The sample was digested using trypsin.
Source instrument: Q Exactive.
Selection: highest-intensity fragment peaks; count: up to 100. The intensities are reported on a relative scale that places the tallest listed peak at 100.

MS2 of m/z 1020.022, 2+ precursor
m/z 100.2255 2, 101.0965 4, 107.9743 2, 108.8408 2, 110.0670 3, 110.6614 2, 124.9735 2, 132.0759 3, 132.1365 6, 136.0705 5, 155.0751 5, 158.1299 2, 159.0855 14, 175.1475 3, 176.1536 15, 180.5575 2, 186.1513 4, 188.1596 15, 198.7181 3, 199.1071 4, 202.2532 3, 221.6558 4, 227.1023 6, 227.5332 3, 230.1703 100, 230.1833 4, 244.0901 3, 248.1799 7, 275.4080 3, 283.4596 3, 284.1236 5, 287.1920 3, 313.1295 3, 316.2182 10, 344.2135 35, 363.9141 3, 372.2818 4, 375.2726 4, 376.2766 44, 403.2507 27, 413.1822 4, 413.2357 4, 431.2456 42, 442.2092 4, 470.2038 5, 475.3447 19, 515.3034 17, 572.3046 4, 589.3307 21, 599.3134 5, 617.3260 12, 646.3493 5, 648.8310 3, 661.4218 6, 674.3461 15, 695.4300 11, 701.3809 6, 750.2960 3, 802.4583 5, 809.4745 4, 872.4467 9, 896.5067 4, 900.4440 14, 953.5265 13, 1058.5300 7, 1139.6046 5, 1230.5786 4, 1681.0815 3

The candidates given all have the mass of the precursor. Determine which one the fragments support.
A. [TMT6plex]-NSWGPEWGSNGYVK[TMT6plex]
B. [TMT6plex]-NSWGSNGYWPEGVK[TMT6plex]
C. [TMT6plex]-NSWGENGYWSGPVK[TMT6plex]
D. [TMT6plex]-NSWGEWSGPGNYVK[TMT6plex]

Candidate A.

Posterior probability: 99%
Labelled peaks:
mz,ion
199.1071,int(PE-CO)
227.1023,int(PE)
230.1703,whole tag
284.1236,int(GPE)
316.2182,a1
344.2135,b1
376.2766,y1
403.2507,a2
413.1822,int(PEW)
413.2357,b2-H2O
431.2456,b2
470.2038,int(WGPE)
475.3447,y2
589.3307,a3
599.3134,b3-H2O
617.3260,b3
646.3493,a4
674.3461,b4
695.4300,y4
809.4745,y5
872.4467,a6
896.5067,y6
900.4440,b6
953.5265,y7
1139.6046,y8
1230.5786,b9